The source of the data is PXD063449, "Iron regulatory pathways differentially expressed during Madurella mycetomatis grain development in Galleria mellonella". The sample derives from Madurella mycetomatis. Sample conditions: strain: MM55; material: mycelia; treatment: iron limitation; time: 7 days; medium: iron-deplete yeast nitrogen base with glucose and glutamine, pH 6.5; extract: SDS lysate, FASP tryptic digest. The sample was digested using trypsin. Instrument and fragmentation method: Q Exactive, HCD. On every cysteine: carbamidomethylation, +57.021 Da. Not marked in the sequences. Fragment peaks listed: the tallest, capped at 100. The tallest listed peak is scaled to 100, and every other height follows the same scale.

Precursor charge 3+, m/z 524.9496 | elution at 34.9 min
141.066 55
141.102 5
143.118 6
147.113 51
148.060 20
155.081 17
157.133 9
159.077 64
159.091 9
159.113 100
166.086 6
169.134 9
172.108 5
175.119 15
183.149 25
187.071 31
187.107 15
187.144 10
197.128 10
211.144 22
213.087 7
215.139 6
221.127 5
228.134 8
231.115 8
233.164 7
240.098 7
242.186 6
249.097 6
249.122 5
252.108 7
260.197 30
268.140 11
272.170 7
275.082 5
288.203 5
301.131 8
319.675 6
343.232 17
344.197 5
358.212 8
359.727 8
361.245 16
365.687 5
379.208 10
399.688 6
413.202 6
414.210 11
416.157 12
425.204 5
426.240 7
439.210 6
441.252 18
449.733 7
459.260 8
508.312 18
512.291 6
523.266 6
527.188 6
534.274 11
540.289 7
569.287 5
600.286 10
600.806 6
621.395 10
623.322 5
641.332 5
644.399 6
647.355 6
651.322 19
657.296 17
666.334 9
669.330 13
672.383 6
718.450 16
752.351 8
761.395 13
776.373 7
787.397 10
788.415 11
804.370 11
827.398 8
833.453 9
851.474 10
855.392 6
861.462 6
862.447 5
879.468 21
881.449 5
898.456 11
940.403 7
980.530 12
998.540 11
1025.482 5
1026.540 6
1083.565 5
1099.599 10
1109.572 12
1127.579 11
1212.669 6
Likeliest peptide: GEEQRPGTPLFTIK
ID confidence: 98%
PTMs: none | Molecular formula: C70H113N19O22 | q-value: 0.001 | Protein match: Elongation factor 2 (MMYC01_204380, A0A175W8E2) | Organism: Madurella mycetomatis | Cleavage: one end was not made by the enzyme
Identified fragments: {"159.077": "a2", "147.113": "y1", "187.071": "b2", "260.197": "y2", "508.312": "y4", "343.232": "y3-H2O", "361.245": "y3", "718.450": "y6", "414.210": "internal EQR", "621.395": "y5", "359.727": "y6^2+", "459.260": "internal TPLF", "358.212": "internal PLF", "827.398": "a8", "855.392": "b8", "242.186": "y2-H2O"}